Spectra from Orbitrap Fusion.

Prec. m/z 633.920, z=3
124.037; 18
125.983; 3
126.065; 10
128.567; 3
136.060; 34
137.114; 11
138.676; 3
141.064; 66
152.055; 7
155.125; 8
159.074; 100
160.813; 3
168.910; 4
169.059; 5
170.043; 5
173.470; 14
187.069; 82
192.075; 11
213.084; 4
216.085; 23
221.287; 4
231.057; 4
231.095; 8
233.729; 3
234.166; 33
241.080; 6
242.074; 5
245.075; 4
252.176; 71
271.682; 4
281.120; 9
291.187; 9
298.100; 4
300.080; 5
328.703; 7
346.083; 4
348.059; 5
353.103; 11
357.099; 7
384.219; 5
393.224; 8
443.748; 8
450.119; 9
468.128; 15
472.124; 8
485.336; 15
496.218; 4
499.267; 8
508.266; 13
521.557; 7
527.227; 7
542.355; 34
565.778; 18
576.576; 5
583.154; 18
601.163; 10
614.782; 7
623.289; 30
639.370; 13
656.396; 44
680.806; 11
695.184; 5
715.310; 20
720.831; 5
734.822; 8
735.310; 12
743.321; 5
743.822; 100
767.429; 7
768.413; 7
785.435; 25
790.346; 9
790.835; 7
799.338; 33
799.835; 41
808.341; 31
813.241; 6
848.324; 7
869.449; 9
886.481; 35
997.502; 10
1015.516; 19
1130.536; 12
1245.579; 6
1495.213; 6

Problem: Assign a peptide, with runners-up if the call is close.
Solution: GEEGS(ph)DDDETENGPK(+8)PK(+8), 99%

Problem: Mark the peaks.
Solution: 137.114 (y1-18), 155.125 (y1), 159.074 (a2), 169.059 (b2-18), 187.069 (b2), 213.084 (internal ET-18), 231.057 (internal DD), 231.095 (internal ET), 234.166 (y2-18), 245.075 (internal DE), 252.176 (y2), 271.682 (y5^2), 291.187 (internal GPK(+8)), 298.100 (b3-18), 328.703 (y6^2), 346.083 (internal DDD), 384.219 (y7-18^2), 393.224 (y7^2), 443.748 (y8^2), 485.336 (y4), 499.267 (y9-18^2), 508.266 (y9^2), 542.355 (y5), 565.778 (y10^2), 614.782 (y11-17^2), 623.289 (y11^2), 639.370 (y6-17), 656.396 (y6), 680.806 (y12^2), 715.310 (y13-98^2), 743.822 (y14-98^2), 767.429 (y7-18), 768.413 (y7-17), 785.435 (y7), 808.341 (y15-98^2), 848.324 (y15-18^2), 869.449 (y8-17), 886.481 (y8), 997.502 (y9-18), 1015.516 (y9), 1130.536 (y10), 1245.579 (y11)

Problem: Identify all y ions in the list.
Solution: y1, y2, y4, y5, y6, y7, y8, y9, y10, y11 and y12.

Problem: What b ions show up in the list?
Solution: b2.

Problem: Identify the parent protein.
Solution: RNA polymerase-associated protein CTR9 homolog (CTR9, Q6PD62), residues 966 to 982.